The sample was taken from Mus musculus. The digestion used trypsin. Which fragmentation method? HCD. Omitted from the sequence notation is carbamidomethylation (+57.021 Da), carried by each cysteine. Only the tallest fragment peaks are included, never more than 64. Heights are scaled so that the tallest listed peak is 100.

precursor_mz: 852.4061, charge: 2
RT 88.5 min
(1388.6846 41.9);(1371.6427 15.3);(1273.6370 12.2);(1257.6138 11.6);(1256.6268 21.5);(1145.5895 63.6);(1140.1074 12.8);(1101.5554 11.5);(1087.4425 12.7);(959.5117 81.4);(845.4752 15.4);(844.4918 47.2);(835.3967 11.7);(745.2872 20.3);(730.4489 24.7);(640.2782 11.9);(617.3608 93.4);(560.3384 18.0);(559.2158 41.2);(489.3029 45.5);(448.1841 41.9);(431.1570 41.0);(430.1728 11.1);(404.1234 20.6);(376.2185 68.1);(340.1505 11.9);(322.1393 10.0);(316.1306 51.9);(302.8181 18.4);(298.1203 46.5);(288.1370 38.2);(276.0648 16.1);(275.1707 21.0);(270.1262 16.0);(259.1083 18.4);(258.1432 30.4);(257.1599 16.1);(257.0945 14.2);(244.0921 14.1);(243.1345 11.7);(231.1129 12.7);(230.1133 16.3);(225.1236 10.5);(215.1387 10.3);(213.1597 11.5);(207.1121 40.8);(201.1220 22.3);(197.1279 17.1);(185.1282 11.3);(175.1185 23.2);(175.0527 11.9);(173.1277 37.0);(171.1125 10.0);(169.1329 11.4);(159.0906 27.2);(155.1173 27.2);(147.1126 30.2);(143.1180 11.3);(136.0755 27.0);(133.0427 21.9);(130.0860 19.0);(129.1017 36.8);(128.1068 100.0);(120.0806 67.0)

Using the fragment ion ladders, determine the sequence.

The uncharged mass of the precursor at m/z 852.4061 (2+) is 1702.798 Da.

From the C-terminus, the y series, with water plus one proton (19.018) as its origin:
y1 147.1126: +128.0948 = K
y2 275.1707: +128.0581 = Q
y3 376.2185: +101.0478 = T
y4 489.3029: +113.0844 = L/I
y5 560.3384: +71.0355 = A
y6 617.3608: +57.0224 = G
y7 730.4489: +113.0881 = L/I
y8 844.4918: +114.0429 = N
y9 959.5117: +115.0199 = D
y10 1145.5895: +186.0778 = W
y11 1273.6370: +128.0475 = Q
Last y ion to whole peptide (MH+): 430.17 = a gap (residues unknown)

The b ladder begins at 1.007 (a proton) and is read from the N-terminus:
b2 316.1306: +315.1233 = maybe E + W; order not shown
b3 431.1570: +115.0264 = D
b4 559.2158: +128.0588 = Q
b5 745.2872: +186.0714 = W
b(n) 1087.4425: +342.1553 = a gap (residues unknown)

These singly charged ions give only part of the sequence: (315.1233 Da)DQWDNLGALTQK. L is written for L/I.

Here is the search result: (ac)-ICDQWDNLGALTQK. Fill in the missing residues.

315.1233 Da is (ac)-IC(cam), whose residues add up to 315.125.
Total: 1702.798 Da calculated, 1702.798 Da from the precursor.

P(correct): 0.85
What each peak is: a1 128.1068, y1-H2O 129.1017, y1-NH3 130.0860, C(cam) immonium 133.0427, int LG-CO 143.1180, y1 147.1126, W immonium 159.0906, int LG 171.1125, int AL 185.1282, int LT-H2O 197.1279, int LT 215.1387, int TQ 230.1133, int DQ 244.0921, y2-H2O 257.1599, y2-NH3 258.1432, y2 275.1707, int CD 276.0648, a2 288.1370, b2-H2O 298.1203, b2 316.1306, y3 376.2185, int CDQ 404.1234, int DQW 430.1728, b3 431.1570, y4 489.3029, b4 559.2158, y5 560.3384, y6 617.3608, y7 730.4489, b5 745.2872, y8 844.4918, y9 959.5117, b8 1087.4425, y10 1145.5895, y11-NH3 1256.6268, y11 1273.6370, y12-NH3 1371.6427, y12 1388.6846